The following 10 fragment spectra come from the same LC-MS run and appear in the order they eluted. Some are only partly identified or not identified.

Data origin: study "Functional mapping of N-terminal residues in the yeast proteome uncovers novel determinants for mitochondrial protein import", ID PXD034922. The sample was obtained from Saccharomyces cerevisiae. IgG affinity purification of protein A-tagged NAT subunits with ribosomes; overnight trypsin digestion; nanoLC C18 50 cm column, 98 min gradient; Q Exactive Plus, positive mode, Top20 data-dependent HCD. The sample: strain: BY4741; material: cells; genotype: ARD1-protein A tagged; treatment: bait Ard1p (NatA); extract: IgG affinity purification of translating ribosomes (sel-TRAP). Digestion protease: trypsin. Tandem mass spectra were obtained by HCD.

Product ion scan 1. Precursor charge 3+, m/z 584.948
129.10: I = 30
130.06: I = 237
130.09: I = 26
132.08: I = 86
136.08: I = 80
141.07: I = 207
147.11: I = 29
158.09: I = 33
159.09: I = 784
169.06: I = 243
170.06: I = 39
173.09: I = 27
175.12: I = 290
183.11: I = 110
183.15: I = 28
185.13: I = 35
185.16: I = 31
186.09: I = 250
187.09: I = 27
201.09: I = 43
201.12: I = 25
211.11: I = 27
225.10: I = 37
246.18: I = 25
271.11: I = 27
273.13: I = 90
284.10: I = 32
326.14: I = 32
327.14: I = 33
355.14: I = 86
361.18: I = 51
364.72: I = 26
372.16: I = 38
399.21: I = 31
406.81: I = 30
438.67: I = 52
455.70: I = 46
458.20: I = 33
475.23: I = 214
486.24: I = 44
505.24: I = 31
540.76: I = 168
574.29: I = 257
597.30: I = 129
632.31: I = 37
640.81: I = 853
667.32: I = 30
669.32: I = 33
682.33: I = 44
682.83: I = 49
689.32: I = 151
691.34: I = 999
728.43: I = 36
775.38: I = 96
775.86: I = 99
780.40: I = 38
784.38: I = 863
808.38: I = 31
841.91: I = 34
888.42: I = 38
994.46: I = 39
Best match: ANWTSLAVAQDVNGER and a sodium ion in place of a proton (+21.982 Da), position not fixed by the fragments
Confidence in the match: good
Interpreted peaks: 175.12 is y(1)+; 361.18 is y(3)+; 475.23 is y(4)+; 574.29 is y(5)+; 455.70 is y(8)++; 505.24 is y(9)++; 540.76 is y(10)++; 597.30 is y(11)++; 640.81 is y(12)++; 691.34 is y(13)++; 784.38 is y(14)++; 186.09 is b(2)+; 372.16 is b(3)+; 458.20 is y(4)-NH3+; 682.33 is y(13)-H2O++; 682.83 is y(13)-NH3++; 775.38 is y(14)-H2O++; 775.86 is y(14)-NH3++; 169.06 is b(2)-NH3+; 355.14 is b(3)-NH3+; 158.09 is a(2)+; 183.11 is int SL-H2O; 185.13 is int LA; 201.12 is int SL; 159.09 is imm(W)

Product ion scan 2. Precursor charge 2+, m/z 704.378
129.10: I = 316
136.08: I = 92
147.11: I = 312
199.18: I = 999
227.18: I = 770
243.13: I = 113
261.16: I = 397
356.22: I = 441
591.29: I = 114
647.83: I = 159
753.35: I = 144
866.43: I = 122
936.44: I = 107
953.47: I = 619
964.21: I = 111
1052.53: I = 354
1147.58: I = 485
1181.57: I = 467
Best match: LLEVSLGIQGDNK + a sodium ion in place of a proton (+21.982 Da) (site open)
Confidence in the match: good
Interpreted peaks: 147.11 is y(1)+; 261.16 is y(2)+; 753.35 is y(7)+; 866.43 is y(8)+; 953.47 is y(9)+; 1052.53 is y(10)+; 1181.57 is y(11)+; 591.29 is y(11)++; 647.83 is y(12)++; 227.18 is b(2)+; 356.22 is b(3)+; 129.10 is y(1)-H2O+; 936.44 is y(9)-NH3+; 199.18 is a(2)+; 243.13 is int LE

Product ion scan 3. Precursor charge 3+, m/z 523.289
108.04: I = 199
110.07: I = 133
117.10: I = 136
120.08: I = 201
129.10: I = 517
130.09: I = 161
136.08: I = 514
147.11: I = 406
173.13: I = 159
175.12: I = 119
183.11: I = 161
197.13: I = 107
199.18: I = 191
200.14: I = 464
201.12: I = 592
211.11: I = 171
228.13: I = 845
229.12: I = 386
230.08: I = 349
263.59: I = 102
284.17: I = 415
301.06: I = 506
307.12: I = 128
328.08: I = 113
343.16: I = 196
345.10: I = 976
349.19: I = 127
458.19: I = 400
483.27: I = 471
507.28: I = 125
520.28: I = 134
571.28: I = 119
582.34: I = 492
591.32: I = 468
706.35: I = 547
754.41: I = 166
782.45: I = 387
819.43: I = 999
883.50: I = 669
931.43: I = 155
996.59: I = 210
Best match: IDNDLITSLVAQHK with an M+1 precursor
Confidence in the match: firm
Elemental formula: C68H115N19O23; Calculated mass: 1565.8413 Da; Share of listed intensity explained: 49%; Order taken from the database: I1-D2, S8-L9, A11-Q12
Interpreted peaks: 147.11 is y(1)+; 284.17 is y(2)+; 483.27 is y(4)+; 582.34 is y(5)+; 782.45 is y(7)+; 883.50 is y(8)+; 996.59 is y(9)+; 229.12 is b(2)+; 343.16 is b(3)+; 458.19 is b(4)+; 571.28 is b(5)+; 129.10 is y(1)-H2O+; 130.09 is y(1)-NH3+; 211.11 is b(2)-H2O+; 201.12 is a(2)+; 345.10 is int DND; 110.07 is imm(H)

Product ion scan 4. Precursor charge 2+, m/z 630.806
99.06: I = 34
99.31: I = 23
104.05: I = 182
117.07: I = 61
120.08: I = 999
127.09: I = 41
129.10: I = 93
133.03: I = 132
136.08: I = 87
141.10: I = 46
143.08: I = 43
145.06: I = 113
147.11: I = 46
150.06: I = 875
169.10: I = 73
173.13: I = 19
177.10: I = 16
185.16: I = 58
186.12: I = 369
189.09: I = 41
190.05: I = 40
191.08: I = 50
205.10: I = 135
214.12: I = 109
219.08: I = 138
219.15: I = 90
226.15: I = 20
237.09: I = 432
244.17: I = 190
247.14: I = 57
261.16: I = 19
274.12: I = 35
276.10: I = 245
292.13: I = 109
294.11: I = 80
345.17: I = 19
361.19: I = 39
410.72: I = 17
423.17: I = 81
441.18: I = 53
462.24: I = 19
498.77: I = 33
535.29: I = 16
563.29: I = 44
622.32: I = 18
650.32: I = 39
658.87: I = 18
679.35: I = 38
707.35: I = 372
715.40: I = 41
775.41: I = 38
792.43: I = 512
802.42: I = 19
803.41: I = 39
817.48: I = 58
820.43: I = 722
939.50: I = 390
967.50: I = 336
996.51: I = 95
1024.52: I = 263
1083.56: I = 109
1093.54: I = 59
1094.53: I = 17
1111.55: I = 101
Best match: RFGTTSGLFGSM
Confidence in the match: firm
Elemental formula: C55H85N15O17S; Calculated mass: 1259.5969 Da; Share of listed intensity explained: 77%; Peptide ends: one end was not made by the enzyme; Order taken from the database: R1-T4
Interpreted peaks: 150.06 is y(1)+; 237.09 is y(2)+; 294.11 is y(3)+; 441.18 is y(4)+; 462.24 is b(4)+; 563.29 is b(5)+; 650.32 is b(6)+; 707.35 is b(7)+; 820.43 is b(8)+; 410.72 is b(8)++; 967.50 is b(9)+; 1024.52 is b(10)+; 1111.55 is b(11)+; 219.08 is y(2)-H2O+; 276.10 is y(3)-H2O+; 423.17 is y(4)-H2O+; 345.17 is b(7)-H2O++; 802.42 is b(8)-H2O+; 803.41 is b(8)-NH3+; 1093.54 is b(11)-H2O+; 1094.53 is b(11)-NH3+; 535.29 is a(5)+; 679.35 is a(7)+; 792.43 is a(8)+; 939.50 is a(9)+; 1083.56 is a(11)+; 117.07 is int SG-CO; 145.06 is int SG; 177.10 is int FG-CO; 189.09 is int TS; 205.10 is int FG; 274.12 is int FGS-H2O; 292.13 is int FGS; 104.05 is imm(M); 120.08 is imm(F)

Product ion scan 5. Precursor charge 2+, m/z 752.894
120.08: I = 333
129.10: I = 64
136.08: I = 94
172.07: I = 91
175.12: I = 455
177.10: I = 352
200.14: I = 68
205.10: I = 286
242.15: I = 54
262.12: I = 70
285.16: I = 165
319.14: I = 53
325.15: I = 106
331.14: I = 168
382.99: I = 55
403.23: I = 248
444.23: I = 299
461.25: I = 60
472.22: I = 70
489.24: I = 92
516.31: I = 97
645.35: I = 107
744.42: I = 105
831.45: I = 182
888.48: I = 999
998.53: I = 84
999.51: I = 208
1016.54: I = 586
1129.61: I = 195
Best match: GFGNLQGSVEILDR
Confidence in the match: firm
Elemental formula: C65H105N19O22; Calculated mass: 1503.7682 Da; Share of listed intensity explained: 84%; Peptide ends: one end was not made by the enzyme; Order taken from the database: G1-F2, L12-D13
Interpreted peaks: 175.12 is y(1)+; 403.23 is y(3)+; 516.31 is y(4)+; 645.35 is y(5)+; 744.42 is y(6)+; 831.45 is y(7)+; 888.48 is y(8)+; 1016.54 is y(9)+; 1129.61 is y(10)+; 205.10 is b(2)+; 262.12 is b(3)+; 489.24 is b(5)+; 998.53 is y(9)-H2O+; 999.51 is y(9)-NH3+; 472.22 is b(5)-NH3+; 177.10 is a(2)+; 461.25 is a(5)+; 172.07 is int GN; 242.15 is int LQ; 285.16 is int GNL; 120.08 is imm(F)

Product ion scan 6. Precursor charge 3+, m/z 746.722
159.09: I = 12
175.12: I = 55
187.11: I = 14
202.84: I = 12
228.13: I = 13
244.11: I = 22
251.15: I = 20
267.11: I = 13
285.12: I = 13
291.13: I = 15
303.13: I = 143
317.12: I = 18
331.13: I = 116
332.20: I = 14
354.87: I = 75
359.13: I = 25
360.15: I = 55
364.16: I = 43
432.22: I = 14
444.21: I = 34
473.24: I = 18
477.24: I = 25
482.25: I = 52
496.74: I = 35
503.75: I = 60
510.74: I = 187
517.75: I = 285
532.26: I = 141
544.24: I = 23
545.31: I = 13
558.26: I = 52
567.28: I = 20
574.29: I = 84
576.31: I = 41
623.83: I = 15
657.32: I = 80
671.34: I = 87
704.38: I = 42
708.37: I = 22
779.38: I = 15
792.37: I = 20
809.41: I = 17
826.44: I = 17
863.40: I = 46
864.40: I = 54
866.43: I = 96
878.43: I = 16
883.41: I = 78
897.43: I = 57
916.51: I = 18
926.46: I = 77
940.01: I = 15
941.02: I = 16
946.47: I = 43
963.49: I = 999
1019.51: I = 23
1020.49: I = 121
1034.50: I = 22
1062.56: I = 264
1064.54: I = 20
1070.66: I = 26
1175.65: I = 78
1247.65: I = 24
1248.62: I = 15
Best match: not identified

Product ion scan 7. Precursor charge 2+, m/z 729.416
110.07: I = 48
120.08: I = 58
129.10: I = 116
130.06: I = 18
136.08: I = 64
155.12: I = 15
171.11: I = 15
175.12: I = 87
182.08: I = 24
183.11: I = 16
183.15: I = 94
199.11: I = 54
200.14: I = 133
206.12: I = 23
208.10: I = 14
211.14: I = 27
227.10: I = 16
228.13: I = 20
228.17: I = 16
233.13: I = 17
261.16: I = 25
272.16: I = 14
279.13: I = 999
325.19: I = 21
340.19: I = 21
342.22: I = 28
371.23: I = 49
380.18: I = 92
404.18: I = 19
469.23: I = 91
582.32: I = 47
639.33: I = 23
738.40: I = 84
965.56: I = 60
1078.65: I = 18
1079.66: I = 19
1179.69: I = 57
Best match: KVPLEEIGVITPY
Confidence in the match: good
Elemental formula: C69H112N14O20; Calculated mass: 1456.8177 Da; Share of listed intensity explained: 66%; Peptide ends: one end was not made by the enzyme; Order taken from the database: K1-V2, P3-V9
Interpreted peaks: 182.08 is y(1)+; 279.13 is y(2)+; 380.18 is y(3)+; 228.17 is b(2)+; 965.56 is b(9)+; 1078.65 is b(10)+; 1179.69 is b(11)+; 211.14 is b(2)-NH3+; 340.19 is b(6)-NH3++; 171.11 is int IG; 199.11 is int TP; 371.23 is int GVIT; 469.23 is int PLEE; 582.32 is int PLEEI; 639.33 is int PLEEIG; 136.08 is imm(Y); 1079.66 is b(10)+ isotope

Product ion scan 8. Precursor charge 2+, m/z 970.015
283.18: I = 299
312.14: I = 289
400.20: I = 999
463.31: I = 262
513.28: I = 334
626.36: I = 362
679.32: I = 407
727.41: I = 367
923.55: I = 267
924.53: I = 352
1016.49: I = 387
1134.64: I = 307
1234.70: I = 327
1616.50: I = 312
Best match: YVHLITPVPGGVGPMTVAM
Confidence in the match: good
Elemental formula: C89H143N21O23S2; Calculated mass: 1938.0107 Da; Share of listed intensity explained: 57%; Peptide ends: one end was not made by the enzyme; Order taken from the database: Y1-H3, P7-V8, P9-G11, V12-M19
Interpreted peaks: 1016.49 is y(11)+; 400.20 is b(3)+; 513.28 is b(4)+; 626.36 is b(5)+; 727.41 is b(6)+; 923.55 is b(8)+; 1134.64 is b(11)+

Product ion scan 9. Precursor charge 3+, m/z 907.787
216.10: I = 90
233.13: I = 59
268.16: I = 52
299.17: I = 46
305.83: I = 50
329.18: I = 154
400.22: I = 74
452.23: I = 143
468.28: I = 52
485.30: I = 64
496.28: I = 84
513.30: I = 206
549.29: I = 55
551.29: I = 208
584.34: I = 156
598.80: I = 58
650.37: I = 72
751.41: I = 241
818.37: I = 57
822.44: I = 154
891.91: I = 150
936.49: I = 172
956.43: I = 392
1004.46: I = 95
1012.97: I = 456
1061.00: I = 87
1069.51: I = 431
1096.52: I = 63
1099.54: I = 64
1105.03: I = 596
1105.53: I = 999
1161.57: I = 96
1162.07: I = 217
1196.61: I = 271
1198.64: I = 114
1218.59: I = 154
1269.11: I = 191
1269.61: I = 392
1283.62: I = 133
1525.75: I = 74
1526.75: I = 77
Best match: ALTNLAILEFSNESPYNATVVYNR with a sodium ion in place of a proton (+21.982 Da) (unlocalised)
Confidence in the match: good
Interpreted peaks: 452.23 is y(3)+; 551.29 is y(4)+; 650.37 is y(5)+; 751.41 is y(6)+; 822.44 is y(7)+; 936.49 is y(8)+; 1099.54 is y(9)+; 1196.61 is y(10)+; 598.80 is y(10)++; 818.37 is y(14)++; 891.91 is y(15)++; 956.43 is y(16)++; 1012.97 is y(17)++; 1069.51 is y(18)++; 1105.03 is y(19)++; 1161.57 is y(20)++; 1218.59 is y(21)++; 1269.11 is y(22)++; 400.22 is b(4)+; 513.30 is b(5)+; 584.34 is b(6)+; 1525.75 is b(14)+; 1004.46 is y(17)-NH3++; 1061.00 is y(18)-NH3++; 1096.52 is y(19)-NH3++; 268.16 is b(3)-H2O+; 496.28 is b(5)-NH3+; 485.30 is a(5)+; 216.10 is int TN; 299.17 is int NLA; 329.18 is int LTN; 1105.53 is y(19)++ isotope; 1162.07 is y(20)++ isotope; 1269.61 is y(22)++ isotope; 1526.75 is b(14)+ isotope

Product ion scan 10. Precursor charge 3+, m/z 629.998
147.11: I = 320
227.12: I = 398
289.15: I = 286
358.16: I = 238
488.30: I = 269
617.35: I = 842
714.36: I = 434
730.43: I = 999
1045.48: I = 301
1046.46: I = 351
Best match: KLEDDLESDLLEDIIK
Confidence in the match: good
Elemental formula: C82H138N18O32; Calculated mass: 1886.9725 Da; Share of listed intensity explained: 70%; Peptide ends: one end was not made by the enzyme; Order taken from the database: K1-L6, E7-L10, D13-I15
Interpreted peaks: 147.11 is y(1)+; 488.30 is y(4)+; 617.35 is y(5)+; 730.43 is y(6)+; 714.36 is b(6)+; 358.16 is int LED